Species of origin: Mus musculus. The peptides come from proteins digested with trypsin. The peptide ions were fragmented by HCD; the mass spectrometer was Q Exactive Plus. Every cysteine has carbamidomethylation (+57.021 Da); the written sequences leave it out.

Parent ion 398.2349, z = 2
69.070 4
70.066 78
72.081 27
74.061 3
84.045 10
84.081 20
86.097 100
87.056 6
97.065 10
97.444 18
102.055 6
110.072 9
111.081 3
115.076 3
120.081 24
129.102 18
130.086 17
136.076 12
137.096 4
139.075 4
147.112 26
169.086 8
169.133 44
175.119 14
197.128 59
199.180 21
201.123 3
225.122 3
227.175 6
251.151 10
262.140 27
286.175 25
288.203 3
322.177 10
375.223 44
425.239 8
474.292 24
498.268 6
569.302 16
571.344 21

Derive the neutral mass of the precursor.
The expression (m/z − 1.00728) × 2 evaluates to 794.455 Da.

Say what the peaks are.
| m/z | ion |
|---|---|
| 147.11 | y1 +K |
| 262.14 | y2 +D |
| 375.22 | y3 +L |
| 474.29 | y4 +V |
| 571.34 | y5 +P |
| 286.18 | y5^2+ |
| 225.12 | b2 +[-17.0265]-QL |
| 322.18 | b3 +P |
| 129.10 | y1-18 |
| 130.09 | y1-17 |
| 84.05 | a1 |
| 197.13 | a2 |
| 425.24 | int PVLD |
| 70.07 | immonium P |
| 72.08 | immonium V |
| 84.08 | immonium K-17 |
| 86.10 | immonium L/I |

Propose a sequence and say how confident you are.
* [-17.0265]-QLPVLDK [99%]

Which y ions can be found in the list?
y1, y2, y3, y4 and y5.

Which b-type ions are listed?
b2 and b3.

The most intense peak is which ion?
The ion immonium L/I accounts for m/z 86.097: the immonium ion of leucine or isoleucine.

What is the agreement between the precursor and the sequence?
Calculated m/z: 398.2342; error: +1.8 ppm.